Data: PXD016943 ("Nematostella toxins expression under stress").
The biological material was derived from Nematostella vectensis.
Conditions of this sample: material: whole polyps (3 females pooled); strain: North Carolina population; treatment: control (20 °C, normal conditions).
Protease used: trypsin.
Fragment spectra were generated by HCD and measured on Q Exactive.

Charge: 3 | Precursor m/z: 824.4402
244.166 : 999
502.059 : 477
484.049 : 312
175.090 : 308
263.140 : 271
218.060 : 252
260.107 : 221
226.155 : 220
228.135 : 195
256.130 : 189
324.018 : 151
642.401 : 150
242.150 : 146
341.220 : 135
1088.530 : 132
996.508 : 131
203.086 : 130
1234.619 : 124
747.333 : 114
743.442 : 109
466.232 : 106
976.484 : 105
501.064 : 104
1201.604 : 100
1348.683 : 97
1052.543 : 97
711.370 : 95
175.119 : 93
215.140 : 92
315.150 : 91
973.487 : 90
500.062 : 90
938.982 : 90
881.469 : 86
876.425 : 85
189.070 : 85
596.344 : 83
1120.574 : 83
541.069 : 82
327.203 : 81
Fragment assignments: y2 (244.17); y9 (1120.57); y10 (1234.62); b3 (256.13); b6 (596.34); b7 (711.37); b9 (881.47); b10 (996.51); y2-H2O (226.16); b5-NH3 (466.23); b17-H2O(2+) (938.98); a3 (228.14); int LNL (341.22)
Best candidate: PGTLNLDGLDKINWDELFSVPK
Estimated confidence: very likely
Competing matches: none
Calculated monoisotopic mass: 2470.2744 Da | Bonds covered: 8 of 21 | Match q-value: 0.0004 | Protein: phosphoenolpyruvate carboxykinase (GTP) (NEMVEDRAFT_v1g103590, A7S418) | Taxon: Nematostella vectensis | Neutral mass: 2470.299 Da | Residues whose order the peaks leave open: P1-T3, L4-L6, G8-L9, K11-I12, W14-V20, P21-K22